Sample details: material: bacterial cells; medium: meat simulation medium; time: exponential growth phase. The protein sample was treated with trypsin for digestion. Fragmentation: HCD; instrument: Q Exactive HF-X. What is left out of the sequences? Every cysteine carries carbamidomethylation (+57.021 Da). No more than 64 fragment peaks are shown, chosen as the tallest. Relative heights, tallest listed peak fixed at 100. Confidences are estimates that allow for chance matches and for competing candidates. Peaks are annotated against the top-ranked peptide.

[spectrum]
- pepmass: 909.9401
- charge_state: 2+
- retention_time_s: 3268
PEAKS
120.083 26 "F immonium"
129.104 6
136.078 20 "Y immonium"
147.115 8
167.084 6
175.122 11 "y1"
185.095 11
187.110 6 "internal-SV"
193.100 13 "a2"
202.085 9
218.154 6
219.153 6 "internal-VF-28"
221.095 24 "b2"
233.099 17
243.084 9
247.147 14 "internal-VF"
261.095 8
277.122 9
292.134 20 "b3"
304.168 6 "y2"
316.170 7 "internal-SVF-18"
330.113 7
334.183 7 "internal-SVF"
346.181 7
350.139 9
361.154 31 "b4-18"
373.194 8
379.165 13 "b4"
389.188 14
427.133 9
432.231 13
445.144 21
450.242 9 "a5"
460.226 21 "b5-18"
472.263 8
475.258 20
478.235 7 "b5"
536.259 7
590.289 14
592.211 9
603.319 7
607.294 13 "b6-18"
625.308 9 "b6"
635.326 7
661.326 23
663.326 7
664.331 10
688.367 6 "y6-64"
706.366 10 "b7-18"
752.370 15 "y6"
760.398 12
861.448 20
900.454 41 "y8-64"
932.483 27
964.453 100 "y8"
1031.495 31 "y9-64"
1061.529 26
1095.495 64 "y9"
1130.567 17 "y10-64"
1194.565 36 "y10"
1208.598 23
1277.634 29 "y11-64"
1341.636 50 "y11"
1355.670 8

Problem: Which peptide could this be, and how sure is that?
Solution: GYASVFVMPDTM[Oxidation]SIER
Estimated confidence: 99%

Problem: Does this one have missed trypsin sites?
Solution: Missed cleavages: none.

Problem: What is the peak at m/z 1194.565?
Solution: The peak at m/z 1194.565 is y10: the last 10 residues (VMPDTMSIER), charge 1+.